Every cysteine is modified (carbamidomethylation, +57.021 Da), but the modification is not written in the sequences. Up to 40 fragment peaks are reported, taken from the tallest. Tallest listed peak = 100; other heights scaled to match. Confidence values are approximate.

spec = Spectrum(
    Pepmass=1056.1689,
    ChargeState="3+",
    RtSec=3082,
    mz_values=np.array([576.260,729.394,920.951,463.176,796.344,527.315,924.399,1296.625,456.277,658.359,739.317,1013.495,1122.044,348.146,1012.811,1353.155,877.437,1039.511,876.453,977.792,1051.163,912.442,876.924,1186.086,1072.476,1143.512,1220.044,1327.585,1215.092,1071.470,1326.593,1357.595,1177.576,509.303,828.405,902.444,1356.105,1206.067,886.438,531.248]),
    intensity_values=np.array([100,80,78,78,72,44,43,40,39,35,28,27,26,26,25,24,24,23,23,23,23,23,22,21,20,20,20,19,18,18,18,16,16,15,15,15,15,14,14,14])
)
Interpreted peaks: y3 (348.146), y4 (463.176), y5 (576.260), y6 (739.317), y7 (796.344), y8 (924.399), y9 (1071.470), y12 (1326.593), y26++ (1356.105), b5 (456.277), b6 (527.315), b7 (658.359), b8 (729.394), b9 (876.453), b17++ (828.405), b19++ (920.951), b23++ (1122.044), b24++ (1186.086), b6-H2O (509.303), b18-NH3++ (876.924), b19-NH3++ (912.442), b22-H2O++ (1039.511), b24-NH3++ (1177.576), b25-NH3++ (1206.067), y9 isotope (1072.476)
Candidate peptides:
#1 VATAIAMAFDNAALHGTNAPSAFQGYLDQSN [highly likely, 90%]
Theoretical neutral mass: 3165.4826 Da | Mass error: +0.7 ppm | Explained intensity: 73% | Backbone bonds with an ion: 14 of 30 | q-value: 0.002 | From protein: Major capsid protein (14, Q9B0A7) | Protein positions: 117-147 | Specificity: one end was not made by the enzyme

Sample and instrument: In terms of species, the sample is from Mycobacterium phage Bxb1. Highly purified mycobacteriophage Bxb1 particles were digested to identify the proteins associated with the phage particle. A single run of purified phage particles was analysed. The sample: material: purified phage particles; extract: SDS lysate, S-trap tryptic digest. The digestion used trypsin. Measured on timsTOF Pro 2.